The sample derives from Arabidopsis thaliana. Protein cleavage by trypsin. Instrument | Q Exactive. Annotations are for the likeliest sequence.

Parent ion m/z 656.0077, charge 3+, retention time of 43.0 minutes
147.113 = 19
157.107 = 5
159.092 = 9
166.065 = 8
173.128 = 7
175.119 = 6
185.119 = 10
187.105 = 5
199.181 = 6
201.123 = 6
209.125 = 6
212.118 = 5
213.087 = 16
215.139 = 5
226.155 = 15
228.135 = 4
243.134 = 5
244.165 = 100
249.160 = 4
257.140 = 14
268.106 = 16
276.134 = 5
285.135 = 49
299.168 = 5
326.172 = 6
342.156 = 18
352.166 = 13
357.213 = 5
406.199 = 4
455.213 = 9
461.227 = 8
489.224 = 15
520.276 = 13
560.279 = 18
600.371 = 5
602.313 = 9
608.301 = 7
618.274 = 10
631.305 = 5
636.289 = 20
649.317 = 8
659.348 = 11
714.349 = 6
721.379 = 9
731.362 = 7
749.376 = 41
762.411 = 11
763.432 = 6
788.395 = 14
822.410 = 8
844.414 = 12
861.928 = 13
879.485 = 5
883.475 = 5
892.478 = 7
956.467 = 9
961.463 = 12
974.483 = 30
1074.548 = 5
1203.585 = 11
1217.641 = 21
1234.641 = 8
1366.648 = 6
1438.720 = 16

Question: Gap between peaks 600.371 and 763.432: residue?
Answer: The spacing comes out at 163.061. That corresponds to tyrosine (Y), residue mass 163.063.

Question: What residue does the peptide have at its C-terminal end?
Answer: Lysine, K.

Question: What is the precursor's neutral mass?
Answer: The neutral mass is 1965.001 Da, from (m/z − 1.00728) × 3.

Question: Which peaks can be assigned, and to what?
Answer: y1 +K at 147.113 | y2 +P at 244.165 | y5 +LKD at 600.371 | y6 +Y at 763.432 | y7 +E at 892.478 | y10 +PDI at 1217.641 | b2 +FH at 285.135 | b3 +G at 342.156 | b4 +F at 489.224 | b5 +F at 636.289 | b6 +I at 749.376 | b8 +PD at 961.463 | b9 +I at 1074.548 | b10 +E at 1203.585 | b11 +Y at 1366.648 | b14^2 +LKD at 861.928 | y2-H2O at 226.155 | b6-H2O at 731.362 | a2 at 257.140 | a4 at 461.227 | a5 at 608.301 | a6 at 721.379 | internal PD at 213.087 | internal IE-CO at 215.139 | internal IE at 243.134 | internal IPD at 326.172 | internal GFF at 352.166 | internal LKD at 357.213 | internal IEY at 406.199 | internal PDIE at 455.213 | internal YLKD at 520.276 | internal PDIEY at 618.274

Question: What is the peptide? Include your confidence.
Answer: FHGFFIPDIEYLKDPK (very high, 99%)

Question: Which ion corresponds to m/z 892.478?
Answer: m/z 892.478 = y7; the last 7 residues (EYLKDPK), charge 1+.

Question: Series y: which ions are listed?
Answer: y1, y2, y5, y6, y7 and y10.